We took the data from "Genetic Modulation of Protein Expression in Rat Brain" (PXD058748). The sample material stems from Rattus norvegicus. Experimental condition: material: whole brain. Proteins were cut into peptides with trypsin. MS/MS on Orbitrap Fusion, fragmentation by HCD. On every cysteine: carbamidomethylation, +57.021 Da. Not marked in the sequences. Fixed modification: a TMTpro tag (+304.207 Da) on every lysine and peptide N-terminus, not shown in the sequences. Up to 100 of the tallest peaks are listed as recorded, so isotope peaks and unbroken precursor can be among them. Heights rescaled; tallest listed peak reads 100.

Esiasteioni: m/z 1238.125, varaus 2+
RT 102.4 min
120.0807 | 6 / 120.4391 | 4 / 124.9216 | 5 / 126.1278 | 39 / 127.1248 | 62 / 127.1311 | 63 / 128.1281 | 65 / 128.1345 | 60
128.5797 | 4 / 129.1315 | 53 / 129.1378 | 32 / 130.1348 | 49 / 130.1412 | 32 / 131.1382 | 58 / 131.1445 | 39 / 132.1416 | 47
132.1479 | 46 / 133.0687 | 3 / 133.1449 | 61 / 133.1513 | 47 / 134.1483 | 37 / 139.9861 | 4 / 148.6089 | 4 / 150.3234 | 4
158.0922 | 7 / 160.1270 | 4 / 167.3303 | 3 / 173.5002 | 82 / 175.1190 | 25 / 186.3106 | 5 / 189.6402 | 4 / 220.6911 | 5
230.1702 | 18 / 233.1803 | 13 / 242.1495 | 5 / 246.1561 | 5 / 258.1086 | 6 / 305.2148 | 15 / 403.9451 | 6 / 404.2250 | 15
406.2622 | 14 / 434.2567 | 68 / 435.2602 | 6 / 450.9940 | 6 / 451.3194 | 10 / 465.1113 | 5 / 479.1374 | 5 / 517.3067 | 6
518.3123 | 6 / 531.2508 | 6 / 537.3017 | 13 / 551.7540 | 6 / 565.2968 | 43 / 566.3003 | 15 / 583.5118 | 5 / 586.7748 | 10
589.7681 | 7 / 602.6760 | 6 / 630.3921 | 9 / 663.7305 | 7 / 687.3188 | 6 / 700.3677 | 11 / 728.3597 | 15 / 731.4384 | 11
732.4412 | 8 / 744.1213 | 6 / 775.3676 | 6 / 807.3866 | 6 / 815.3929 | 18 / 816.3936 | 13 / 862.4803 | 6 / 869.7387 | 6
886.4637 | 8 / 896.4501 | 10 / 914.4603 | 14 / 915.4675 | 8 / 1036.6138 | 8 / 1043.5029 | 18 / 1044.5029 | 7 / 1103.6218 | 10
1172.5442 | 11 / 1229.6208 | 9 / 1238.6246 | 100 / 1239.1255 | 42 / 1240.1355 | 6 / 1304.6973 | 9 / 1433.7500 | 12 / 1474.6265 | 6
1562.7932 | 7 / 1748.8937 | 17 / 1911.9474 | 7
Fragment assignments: {"126.1278": "reporter ion", "127.1248": "reporter ion", "127.1311": "reporter ion", "128.1281": "reporter ion", "128.1345": "reporter ion", "129.1315": "reporter ion", "129.1378": "reporter ion", "130.1348": "reporter ion", "130.1412": "reporter ion", "131.1382": "reporter ion", "131.1445": "reporter ion", "132.1416": "reporter ion", "132.1479": "reporter ion", "133.1449": "reporter ion", "133.1513": "reporter ion", "134.1483": "reporter ion", "158.0922": "y1-NH3", "175.1190": "y1", "242.1495": "internal-QL", "246.1561": "y2", "258.1086": "internal-EQ", "305.2148": "cleaved tag", "404.2250": "y4", "406.2622": "a1", "434.2567": "b1", "435.2602": "b1 iso1", "517.3067": "y5", "537.3017": "a2", "565.2968": "b2", "566.3003": "b2 iso1", "630.3921": "y6", "700.3677": "a3", "728.3597": "b3", "731.4384": "y7", "732.4412": "y7 iso1", "815.3929": "b4", "816.3936": "b4 iso1", "862.4803": "y8", "886.4637": "a5", "896.4501": "b5-H2O", "914.4603": "b5", "915.4675": "b5 iso1", "1043.5029": "b6", "1044.5029": "b6 iso1", "1103.6218": "y10", "1172.5442": "b7", "1229.6208": "precursor-NH3^2+"}
Peptide: EMYSVEEAEQLMTLISAAR (near certain)
Modifications: only the fixed ones
Elemental formula: C100[13C]7H176N24[15N]2O36S2
Cleavages seen: 15 of 18
Protein: Protein O-GlcNAcase (Oga, Q8VIJ5)
Species: Rattus norvegicus
Neutral mass: 2474.235 Da
Residues the ladder does not order: A8-E9, Q10-L11, S16-A17